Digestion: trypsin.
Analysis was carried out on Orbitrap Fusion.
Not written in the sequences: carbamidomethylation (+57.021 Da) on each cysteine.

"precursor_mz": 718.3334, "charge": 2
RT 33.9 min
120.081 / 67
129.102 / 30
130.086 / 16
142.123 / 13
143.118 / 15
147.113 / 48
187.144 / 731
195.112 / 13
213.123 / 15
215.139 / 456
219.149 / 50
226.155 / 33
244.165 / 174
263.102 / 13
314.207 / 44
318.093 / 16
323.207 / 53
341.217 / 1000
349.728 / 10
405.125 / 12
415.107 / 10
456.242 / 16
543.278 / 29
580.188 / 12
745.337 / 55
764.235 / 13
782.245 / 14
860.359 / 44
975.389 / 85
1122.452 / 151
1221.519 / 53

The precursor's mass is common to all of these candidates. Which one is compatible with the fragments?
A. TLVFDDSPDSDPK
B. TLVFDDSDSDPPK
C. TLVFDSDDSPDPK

Best fit: B

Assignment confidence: 99%
Annotation:
- 147.113: y1+ +K
- 244.165: y2+ +P
- 341.217: y3+ +P
- 456.242: y4+ +D
- 543.278: y5+ +S
- 745.337: y7+ +SD
- 860.359: y8+ +D
- 975.389: y9+ +D
- 1122.452: y10+ +F
- 1221.519: y11+ +V
- 215.139: b2+ +TL
- 314.207: b3+ +V
- 129.102: y1-H2O+
- 130.086: y1-NH3+
- 226.155: y2-H2O+
- 323.207: y3-H2O+
- 187.144: a2+
- 195.112: int. PP
- 263.102: int. FD
- 318.093: int. DDS
- 405.125: int. DSDS
- 120.081: immonium F